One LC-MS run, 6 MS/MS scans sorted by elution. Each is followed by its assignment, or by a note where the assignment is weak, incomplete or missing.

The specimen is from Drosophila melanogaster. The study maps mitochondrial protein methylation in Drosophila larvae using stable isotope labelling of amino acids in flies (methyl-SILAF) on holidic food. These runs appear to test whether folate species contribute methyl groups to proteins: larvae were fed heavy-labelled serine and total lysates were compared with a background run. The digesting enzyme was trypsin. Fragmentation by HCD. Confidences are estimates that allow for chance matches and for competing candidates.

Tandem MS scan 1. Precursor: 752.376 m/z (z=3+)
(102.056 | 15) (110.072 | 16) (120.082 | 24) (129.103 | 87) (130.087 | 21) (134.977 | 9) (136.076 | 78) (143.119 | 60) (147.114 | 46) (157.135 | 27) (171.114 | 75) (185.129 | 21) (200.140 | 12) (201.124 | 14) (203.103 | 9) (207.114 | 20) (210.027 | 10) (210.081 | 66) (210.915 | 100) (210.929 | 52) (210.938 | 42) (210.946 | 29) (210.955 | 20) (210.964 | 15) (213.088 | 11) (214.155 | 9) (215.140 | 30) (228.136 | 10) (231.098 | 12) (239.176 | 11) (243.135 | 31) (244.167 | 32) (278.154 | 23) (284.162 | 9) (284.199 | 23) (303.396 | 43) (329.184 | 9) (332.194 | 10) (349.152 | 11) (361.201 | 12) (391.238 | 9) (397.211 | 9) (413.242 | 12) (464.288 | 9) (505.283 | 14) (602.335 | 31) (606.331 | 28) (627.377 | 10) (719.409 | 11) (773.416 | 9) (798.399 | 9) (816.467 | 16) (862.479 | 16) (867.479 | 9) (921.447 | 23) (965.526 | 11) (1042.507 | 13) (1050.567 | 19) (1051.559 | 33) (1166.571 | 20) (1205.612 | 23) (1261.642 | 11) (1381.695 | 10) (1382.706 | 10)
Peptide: VAIETEETSKDSGSTLTNLMK at M+1
Chance of being right: 0.99
Molecular formula: C93H160N24O38S
Species: Drosophila melanogaster
Order not fixed by the main ion series: V1-A2, T5-T8, S9-K10, S12-T15
Ions assigned:
(102.056 | 15)(imm(E)) (110.072 | 16)(none) (120.082 | 24)(none) (129.103 | 87)(y1-H2O) (130.087 | 21)(y1-NH3) (134.977 | 9)(none) (136.076 | 78)(none) (143.119 | 60)(a2) (147.114 | 46)(y1) (157.135 | 27)(none) (171.114 | 75)(b2) (185.129 | 21)(none) (200.140 | 12)(none) (201.124 | 14)(none) (203.103 | 9)(none) (207.114 | 20)(none) (210.027 | 10)(none) (210.081 | 66)(none) (210.915 | 100)(none) (210.929 | 52)(none) (210.938 | 42)(none) (210.946 | 29)(none) (210.955 | 20)(none) (210.964 | 15)(none) (213.088 | 11)(none) (214.155 | 9)(none) (215.140 | 30)(none) (228.136 | 10)(none) (231.098 | 12)(none) (239.176 | 11)(none) (243.135 | 31)(none) (244.167 | 32)(none) (278.154 | 23)(y2) (284.162 | 9)(none) (284.199 | 23)(b3) (303.396 | 43)(none) (329.184 | 9)(int LTN) (332.194 | 10)(none) (349.152 | 11)(none) (361.201 | 12)(none) (391.238 | 9)(y3) (397.211 | 9)(none) (413.242 | 12)(b4) (464.288 | 9)(none) (505.283 | 14)(y4) (602.335 | 31)(none) (606.331 | 28)(y5) (627.377 | 10)(none) (719.409 | 11)(y6) (773.416 | 9)(none) (798.399 | 9)(none) (816.467 | 16)(none) (862.479 | 16)(none) (867.479 | 9)(none) (921.447 | 23)(y17²⁺) (965.526 | 11)(none) (1042.507 | 13)(y19²⁺) (1050.567 | 19)(none) (1051.559 | 33)(y10) (1166.571 | 20)(y11) (1205.612 | 23)(none) (1261.642 | 11)(none) (1381.695 | 10)(y13) (1382.706 | 10)(y13 iso1)

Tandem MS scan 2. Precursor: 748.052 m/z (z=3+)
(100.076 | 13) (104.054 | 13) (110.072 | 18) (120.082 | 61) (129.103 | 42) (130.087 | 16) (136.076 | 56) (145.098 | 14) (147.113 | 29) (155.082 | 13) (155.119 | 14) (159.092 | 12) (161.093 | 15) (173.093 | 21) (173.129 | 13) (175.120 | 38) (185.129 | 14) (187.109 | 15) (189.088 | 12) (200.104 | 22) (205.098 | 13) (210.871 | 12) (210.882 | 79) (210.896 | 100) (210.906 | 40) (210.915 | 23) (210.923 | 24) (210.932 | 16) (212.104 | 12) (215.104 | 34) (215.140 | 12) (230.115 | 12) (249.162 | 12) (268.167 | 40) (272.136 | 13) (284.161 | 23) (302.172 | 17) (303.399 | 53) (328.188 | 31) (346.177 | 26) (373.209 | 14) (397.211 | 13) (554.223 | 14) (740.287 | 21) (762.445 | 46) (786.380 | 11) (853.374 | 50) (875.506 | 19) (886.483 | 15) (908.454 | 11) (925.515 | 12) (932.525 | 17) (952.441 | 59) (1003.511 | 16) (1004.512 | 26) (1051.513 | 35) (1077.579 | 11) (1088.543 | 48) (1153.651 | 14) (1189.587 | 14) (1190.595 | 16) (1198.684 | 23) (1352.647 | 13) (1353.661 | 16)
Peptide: TSLALGFAQYTPSEQHLYSK at M+1
Chance of being right: 0.90
Molecular formula: C102H153N25O32
Species: Drosophila melanogaster
Order not fixed by the main ion series: T1-S2, L5-Q9, P12-L17
Ions assigned:
(100.076 | 13)(none) (104.054 | 13)(none) (110.072 | 18)(imm(H)) (120.082 | 61)(imm(F)) (129.103 | 42)(y1-H2O) (130.087 | 16)(y1-NH3) (136.076 | 56)(imm(Y)) (145.098 | 14)(none) (147.113 | 29)(y1) (155.082 | 13)(none) (155.119 | 14)(none) (159.092 | 12)(none) (161.093 | 15)(a2) (173.093 | 21)(none) (173.129 | 13)(none) (175.120 | 38)(none) (185.129 | 14)(none) (187.109 | 15)(none) (189.088 | 12)(b2) (200.104 | 22)(none) (205.098 | 13)(none) (210.871 | 12)(none) (210.882 | 79)(none) (210.896 | 100)(none) (210.906 | 40)(none) (210.915 | 23)(none) (210.923 | 24)(none) (210.932 | 16)(none) (212.104 | 12)(none) (215.104 | 34)(none) (215.140 | 12)(none) (230.115 | 12)(none) (249.162 | 12)(none) (268.167 | 40)(none) (272.136 | 13)(none) (284.161 | 23)(b3-H2O) (302.172 | 17)(b3) (303.399 | 53)(none) (328.188 | 31)(none) (346.177 | 26)(none) (373.209 | 14)(b4) (397.211 | 13)(y3) (554.223 | 14)(none) (740.287 | 21)(none) (762.445 | 46)(none) (786.380 | 11)(none) (853.374 | 50)(none) (875.506 | 19)(none) (886.483 | 15)(none) (908.454 | 11)(none) (925.515 | 12)(none) (932.525 | 17)(none) (952.441 | 59)(none) (1003.511 | 16)(none) (1004.512 | 26)(b18²⁺) (1051.513 | 35)(none) (1077.579 | 11)(none) (1088.543 | 48)(y9) (1153.651 | 14)(none) (1189.587 | 14)(y10) (1190.595 | 16)(y10 iso1) (1198.684 | 23)(none) (1352.647 | 13)(y11) (1353.661 | 16)(y11 iso1)

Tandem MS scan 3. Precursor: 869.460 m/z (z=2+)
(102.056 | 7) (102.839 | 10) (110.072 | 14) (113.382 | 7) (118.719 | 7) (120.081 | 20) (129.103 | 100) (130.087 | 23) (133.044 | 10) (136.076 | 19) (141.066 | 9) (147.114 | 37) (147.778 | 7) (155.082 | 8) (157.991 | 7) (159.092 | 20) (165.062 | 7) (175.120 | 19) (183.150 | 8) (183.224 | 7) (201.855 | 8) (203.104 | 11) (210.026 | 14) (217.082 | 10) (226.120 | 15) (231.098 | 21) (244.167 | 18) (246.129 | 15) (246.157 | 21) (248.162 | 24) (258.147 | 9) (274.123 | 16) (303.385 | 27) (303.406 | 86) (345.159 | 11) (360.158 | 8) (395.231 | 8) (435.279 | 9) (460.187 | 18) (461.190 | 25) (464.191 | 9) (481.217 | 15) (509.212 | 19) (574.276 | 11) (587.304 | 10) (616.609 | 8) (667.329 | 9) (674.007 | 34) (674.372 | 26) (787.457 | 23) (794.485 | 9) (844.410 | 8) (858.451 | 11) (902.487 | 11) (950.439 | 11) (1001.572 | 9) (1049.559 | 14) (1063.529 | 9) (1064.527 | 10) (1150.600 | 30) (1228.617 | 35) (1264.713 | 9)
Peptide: KSEELTFDLPESITK at M+1
Chance of being right: 0.99
Molecular formula: C77H125N17O28
Order not fixed by the main ion series: K1-L5, P10-I13
Ions assigned:
(102.056 | 7)(imm(E)) (102.839 | 10)(none) (110.072 | 14)(none) (113.382 | 7)(none) (118.719 | 7)(none) (120.081 | 20)(imm(F)) (129.103 | 100)(y1-H2O) (130.087 | 23)(y1-NH3) (133.044 | 10)(none) (136.076 | 19)(none) (141.066 | 9)(none) (147.114 | 37)(y1) (147.778 | 7)(none) (155.082 | 8)(none) (157.991 | 7)(none) (159.092 | 20)(none) (165.062 | 7)(none) (175.120 | 19)(none) (183.150 | 8)(none) (183.224 | 7)(none) (201.855 | 8)(none) (203.104 | 11)(none) (210.026 | 14)(none) (217.082 | 10)(none) (226.120 | 15)(none) (231.098 | 21)(none) (244.167 | 18)(none) (246.129 | 15)(none) (246.157 | 21)(none) (248.162 | 24)(y2) (258.147 | 9)(none) (274.123 | 16)(none) (303.385 | 27)(none) (303.406 | 86)(none) (345.159 | 11)(none) (360.158 | 8)(none) (395.231 | 8)(none) (435.279 | 9)(none) (460.187 | 18)(none) (461.190 | 25)(none) (464.191 | 9)(none) (481.217 | 15)(none) (509.212 | 19)(none) (574.276 | 11)(none) (587.304 | 10)(b5) (616.609 | 8)(none) (667.329 | 9)(none) (674.007 | 34)(none) (674.372 | 26)(y6) (787.457 | 23)(y7) (794.485 | 9)(none) (844.410 | 8)(none) (858.451 | 11)(none) (902.487 | 11)(y8) (950.439 | 11)(b8) (1001.572 | 9)(none) (1049.559 | 14)(y9) (1063.529 | 9)(b9) (1064.527 | 10)(b9 iso1) (1150.600 | 30)(y10) (1228.617 | 35)(none) (1264.713 | 9)(none)

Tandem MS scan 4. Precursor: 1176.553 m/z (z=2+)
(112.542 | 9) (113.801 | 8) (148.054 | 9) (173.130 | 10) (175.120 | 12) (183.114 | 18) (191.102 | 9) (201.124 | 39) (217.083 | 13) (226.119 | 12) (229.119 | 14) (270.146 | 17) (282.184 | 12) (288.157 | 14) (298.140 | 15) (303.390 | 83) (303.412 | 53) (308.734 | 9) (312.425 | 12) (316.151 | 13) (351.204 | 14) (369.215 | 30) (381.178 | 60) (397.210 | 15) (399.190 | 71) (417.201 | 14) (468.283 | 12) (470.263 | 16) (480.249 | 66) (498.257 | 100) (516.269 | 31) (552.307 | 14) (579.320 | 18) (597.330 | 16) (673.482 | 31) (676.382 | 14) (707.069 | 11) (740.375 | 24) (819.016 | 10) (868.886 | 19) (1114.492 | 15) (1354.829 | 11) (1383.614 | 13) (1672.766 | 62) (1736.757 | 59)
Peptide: ESVTVVPGASYFGSDDSFAM(+15.99)IR at M+1
Chance of being right: 0.90
Molecular formula: C103H155N25O36S
Order not fixed by the main ion series: E1-S2, P7-F12, G13-D16, S17-I21
Ions assigned:
(112.542 | 9)(none) (113.801 | 8)(none) (148.054 | 9)(none) (173.130 | 10)(none) (175.120 | 12)(y1) (183.114 | 18)(none) (191.102 | 9)(none) (201.124 | 39)(none) (217.083 | 13)(b2) (226.119 | 12)(int PGA) (229.119 | 14)(none) (270.146 | 17)(none) (282.184 | 12)(none) (288.157 | 14)(a3) (298.140 | 15)(b3-H2O) (303.390 | 83)(none) (303.412 | 53)(none) (308.734 | 9)(none) (312.425 | 12)(none) (316.151 | 13)(b3) (351.204 | 14)(none) (369.215 | 30)(none) (381.178 | 60)(none) (397.210 | 15)(none) (399.190 | 71)(b4-H2O) (417.201 | 14)(b4) (468.283 | 12)(none) (470.263 | 16)(none) (480.249 | 66)(none) (498.257 | 100)(b5-H2O) (516.269 | 31)(b5) (552.307 | 14)(none) (579.320 | 18)(none) (597.330 | 16)(b6-H2O) (673.482 | 31)(none) (676.382 | 14)(y6-CH4SO) (707.069 | 11)(none) (740.375 | 24)(y6) (819.016 | 10)(none) (868.886 | 19)(y16²⁺) (1114.492 | 15)(y10) (1354.829 | 11)(none) (1383.614 | 13)(none) (1672.766 | 62)(y16-CH4SO) (1736.757 | 59)(y16)

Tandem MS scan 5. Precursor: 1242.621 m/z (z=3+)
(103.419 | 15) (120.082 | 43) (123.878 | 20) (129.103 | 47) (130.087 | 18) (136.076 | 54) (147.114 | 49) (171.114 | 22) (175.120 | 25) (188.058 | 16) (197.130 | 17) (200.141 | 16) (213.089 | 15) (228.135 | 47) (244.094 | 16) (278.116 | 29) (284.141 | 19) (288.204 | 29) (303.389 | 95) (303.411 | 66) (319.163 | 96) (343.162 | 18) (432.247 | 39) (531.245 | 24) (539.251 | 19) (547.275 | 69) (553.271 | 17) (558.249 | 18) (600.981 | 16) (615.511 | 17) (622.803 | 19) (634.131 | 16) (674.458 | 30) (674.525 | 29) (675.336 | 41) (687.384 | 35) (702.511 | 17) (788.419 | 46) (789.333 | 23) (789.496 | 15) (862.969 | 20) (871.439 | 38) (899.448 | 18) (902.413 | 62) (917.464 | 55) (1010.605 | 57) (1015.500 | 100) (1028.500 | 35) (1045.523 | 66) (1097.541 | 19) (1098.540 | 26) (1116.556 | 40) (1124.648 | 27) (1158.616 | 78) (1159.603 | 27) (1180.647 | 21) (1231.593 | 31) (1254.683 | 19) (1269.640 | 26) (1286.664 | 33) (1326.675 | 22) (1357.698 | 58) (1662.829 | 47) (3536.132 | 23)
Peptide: KTDGEEELITNLNDVYNLGTFAQIQELQDLGDK at M+2
Chance of being right: 0.75
Other possibilities: KTDGEEELITN(+0.98)LNDVYNLGTFAQIQELQDLGDK at M+1 (0.15); KTDGEEELITNLN(+0.98)DVYNLGTFAQIQELQDLGDK at M+1 (0.05)
Species: Drosophila melanogaster
Ions assigned (top candidate):
(103.419 | 15)(none) (120.082 | 43)(imm(F)) (123.878 | 20)(none) (129.103 | 47)(y1-H2O) (130.087 | 18)(y1-NH3) (136.076 | 54)(imm(Y)) (147.114 | 49)(y1) (171.114 | 22)(int LG) (175.120 | 25)(none) (188.058 | 16)(none) (197.130 | 17)(none) (200.141 | 16)(int NL-CO) (213.089 | 15)(none) (228.135 | 47)(int NL) (244.094 | 16)(int QD) (278.116 | 29)(int YN) (284.141 | 19)(none) (288.204 | 29)(none) (303.389 | 95)(none) (303.411 | 66)(none) (319.163 | 96)(y3) (343.162 | 18)(int LND) (432.247 | 39)(y4) (531.245 | 24)(b5) (539.251 | 19)(none) (547.275 | 69)(y5) (553.271 | 17)(none) (558.249 | 18)(none) (600.981 | 16)(none) (615.511 | 17)(none) (622.803 | 19)(none) (634.131 | 16)(none) (674.458 | 30)(none) (674.525 | 29)(none) (675.336 | 41)(y6) (687.384 | 35)(none) (702.511 | 17)(none) (788.419 | 46)(y7) (789.333 | 23)(b7) (789.496 | 15)(none) (862.969 | 20)(none) (871.439 | 38)(none) (899.448 | 18)(y8-H2O) (902.413 | 62)(b8) (917.464 | 55)(y8) (1010.605 | 57)(none) (1015.500 | 100)(b9) (1028.500 | 35)(y9-NH3) (1045.523 | 66)(y9) (1097.541 | 19)(none) (1098.540 | 26)(b10-H2O) (1116.556 | 40)(b10) (1124.648 | 27)(none) (1158.616 | 78)(y10) (1159.603 | 27)(none) (1180.647 | 21)(none) (1231.593 | 31)(none) (1254.683 | 19)(none) (1269.640 | 26)(y11-NH3) (1286.664 | 33)(y11) (1326.675 | 22)(none) (1357.698 | 58)(y12) (1662.829 | 47)(y15) (3536.132 | 23)(none)

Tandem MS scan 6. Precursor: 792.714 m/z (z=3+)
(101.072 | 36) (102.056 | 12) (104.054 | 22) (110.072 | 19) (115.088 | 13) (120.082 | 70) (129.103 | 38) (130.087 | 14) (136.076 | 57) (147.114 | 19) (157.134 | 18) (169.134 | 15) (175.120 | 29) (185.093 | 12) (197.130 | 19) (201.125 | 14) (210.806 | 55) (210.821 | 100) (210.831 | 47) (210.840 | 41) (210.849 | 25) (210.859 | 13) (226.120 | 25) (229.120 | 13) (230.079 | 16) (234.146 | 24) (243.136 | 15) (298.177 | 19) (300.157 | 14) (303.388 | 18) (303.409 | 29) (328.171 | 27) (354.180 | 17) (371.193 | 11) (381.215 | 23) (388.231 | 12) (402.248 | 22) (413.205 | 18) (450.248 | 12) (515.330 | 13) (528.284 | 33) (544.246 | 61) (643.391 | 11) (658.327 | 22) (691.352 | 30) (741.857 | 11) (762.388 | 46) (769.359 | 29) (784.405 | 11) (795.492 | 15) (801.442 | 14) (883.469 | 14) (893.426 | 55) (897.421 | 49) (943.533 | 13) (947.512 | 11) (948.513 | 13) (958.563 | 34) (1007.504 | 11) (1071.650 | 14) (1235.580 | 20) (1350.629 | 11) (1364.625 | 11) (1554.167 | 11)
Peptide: MPVTDPQQLEDNLMAYFFSK at M+2
Chance of being right: 0.99
Molecular formula: C107H160N24O33S2
Order not fixed by the main ion series: M1-V3, T4-D5, P6-Q7, D11-L13
Ions assigned:
(101.072 | 36)(imm(Q)) (102.056 | 12)(imm(E)) (104.054 | 22)(imm(M)) (110.072 | 19)(none) (115.088 | 13)(none) (120.082 | 70)(imm(F)) (129.103 | 38)(y1-H2O) (130.087 | 14)(y1-NH3) (136.076 | 57)(imm(Y)) (147.114 | 19)(y1) (157.134 | 18)(none) (169.134 | 15)(none) (175.120 | 29)(none) (185.093 | 12)(none) (197.130 | 19)(none) (201.125 | 14)(none) (210.806 | 55)(none) (210.821 | 100)(none) (210.831 | 47)(none) (210.840 | 41)(none) (210.849 | 25)(none) (210.859 | 13)(none) (226.120 | 25)(none) (229.120 | 13)(none) (230.079 | 16)(none) (234.146 | 24)(y2) (243.136 | 15)(none) (298.177 | 19)(int PVT) (300.157 | 14)(none) (303.388 | 18)(none) (303.409 | 29)(none) (328.171 | 27)(b3) (354.180 | 17)(int PQQ) (371.193 | 11)(int QLE) (381.215 | 23)(y3) (388.231 | 12)(none) (402.248 | 22)(none) (413.205 | 18)(int PVTD) (450.248 | 12)(none) (515.330 | 13)(none) (528.284 | 33)(y4) (544.246 | 61)(b5) (643.391 | 11)(none) (658.327 | 22)(none) (691.352 | 30)(y5) (741.857 | 11)(none) (762.388 | 46)(y6) (769.359 | 29)(b7) (784.405 | 11)(none) (795.492 | 15)(none) (801.442 | 14)(none) (883.469 | 14)(none) (893.426 | 55)(y7) (897.421 | 49)(b8) (943.533 | 13)(none) (947.512 | 11)(none) (948.513 | 13)(none) (958.563 | 34)(none) (1007.504 | 11)(none) (1071.650 | 14)(none) (1235.580 | 20)(y10) (1350.629 | 11)(none) (1364.625 | 11)(y11) (1554.167 | 11)(none)